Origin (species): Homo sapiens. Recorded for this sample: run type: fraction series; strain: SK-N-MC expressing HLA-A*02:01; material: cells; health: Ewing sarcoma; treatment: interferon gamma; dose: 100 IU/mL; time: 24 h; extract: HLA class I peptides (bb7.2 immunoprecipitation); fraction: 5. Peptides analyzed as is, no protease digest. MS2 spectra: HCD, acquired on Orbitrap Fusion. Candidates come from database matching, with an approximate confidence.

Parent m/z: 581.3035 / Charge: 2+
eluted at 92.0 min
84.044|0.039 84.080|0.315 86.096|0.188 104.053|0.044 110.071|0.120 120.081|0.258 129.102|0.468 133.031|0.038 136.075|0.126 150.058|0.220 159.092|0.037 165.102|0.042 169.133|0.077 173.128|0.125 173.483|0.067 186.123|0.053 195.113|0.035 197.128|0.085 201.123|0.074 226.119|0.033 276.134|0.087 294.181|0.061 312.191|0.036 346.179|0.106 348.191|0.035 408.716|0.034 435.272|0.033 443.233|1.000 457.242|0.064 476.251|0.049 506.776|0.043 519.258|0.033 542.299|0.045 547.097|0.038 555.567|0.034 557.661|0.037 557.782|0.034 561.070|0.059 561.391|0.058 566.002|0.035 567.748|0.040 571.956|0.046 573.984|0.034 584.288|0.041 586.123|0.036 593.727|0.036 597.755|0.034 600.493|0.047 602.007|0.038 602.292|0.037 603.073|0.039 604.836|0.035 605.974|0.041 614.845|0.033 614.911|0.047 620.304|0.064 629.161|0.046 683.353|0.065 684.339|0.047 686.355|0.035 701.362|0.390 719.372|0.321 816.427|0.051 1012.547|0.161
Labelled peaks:
84.044	Imm-Q-17
86.096	Imm-L/I
104.053	Imm-M
120.081	Imm-F
150.058	y1
169.133	internal VP-28
173.128	a2
195.113	internal PP
197.128	internal VP
201.123	b2
276.134	internal FQ
294.181	internal VPP
346.179	y3
348.191	b3
443.233	y4
476.251	b4
542.299	y5
602.292	b6-18
620.304	b6
686.355	y7
701.362	b7-18
719.372	b7
816.427	b8
1012.547	b10
Shortlist:
* SLFQGSVPPVM, 99%
Formula: C53H84N12O15S
Calculated mass: 1160.5900 Da
Cleavages seen: 7 of 10
Organism: Homo sapiens
Measured neutral mass: 1160.592 Da
Stretches of unproven order: S1-L2, G5-S6, P9-V10